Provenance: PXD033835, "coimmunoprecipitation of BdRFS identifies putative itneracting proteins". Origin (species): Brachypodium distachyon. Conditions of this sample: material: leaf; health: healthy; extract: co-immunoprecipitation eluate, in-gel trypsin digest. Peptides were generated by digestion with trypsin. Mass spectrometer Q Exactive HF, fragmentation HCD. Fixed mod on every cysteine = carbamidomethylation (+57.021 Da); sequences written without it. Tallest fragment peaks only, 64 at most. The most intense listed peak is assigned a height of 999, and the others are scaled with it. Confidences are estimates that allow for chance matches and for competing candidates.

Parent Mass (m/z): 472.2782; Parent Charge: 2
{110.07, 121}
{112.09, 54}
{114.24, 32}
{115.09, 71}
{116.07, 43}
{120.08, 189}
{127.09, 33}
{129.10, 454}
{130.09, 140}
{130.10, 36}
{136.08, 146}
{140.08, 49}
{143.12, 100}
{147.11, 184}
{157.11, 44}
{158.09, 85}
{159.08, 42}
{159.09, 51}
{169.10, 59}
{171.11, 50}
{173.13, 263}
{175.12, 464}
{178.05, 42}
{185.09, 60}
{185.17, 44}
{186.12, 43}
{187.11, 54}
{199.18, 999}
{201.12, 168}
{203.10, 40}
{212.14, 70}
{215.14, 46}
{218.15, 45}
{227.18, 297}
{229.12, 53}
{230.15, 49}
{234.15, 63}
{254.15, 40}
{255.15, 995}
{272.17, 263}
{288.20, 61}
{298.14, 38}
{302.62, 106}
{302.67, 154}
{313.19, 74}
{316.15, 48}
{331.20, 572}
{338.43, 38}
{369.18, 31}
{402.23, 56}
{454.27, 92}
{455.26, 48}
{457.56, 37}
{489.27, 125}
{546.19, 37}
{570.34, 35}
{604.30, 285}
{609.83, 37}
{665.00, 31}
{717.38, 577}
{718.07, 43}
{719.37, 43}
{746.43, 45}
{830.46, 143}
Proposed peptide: LLLDSAPSK
Est. probability: 99%
Other contenders: none close
Modified residues: none
Calculated monoisotopic mass: 942.5386 Da
Explained intensity: 46%
Bond coverage: 8 of 8
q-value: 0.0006
Matched peaks: 199.18 -> a(2), 717.38 -> y(7), 331.20 -> y(3), 129.10 -> y(1)-H2O, 227.18 -> b(2), 604.30 -> y(6), 147.11 -> y(1), 830.46 -> y(8), 130.09 -> y(1)-NH3, 489.27 -> y(5), 313.19 -> y(3)-H2O, 234.15 -> y(2), 402.23 -> y(4), 316.15 -> int(LDS), 298.14 -> int(LDS-H2O)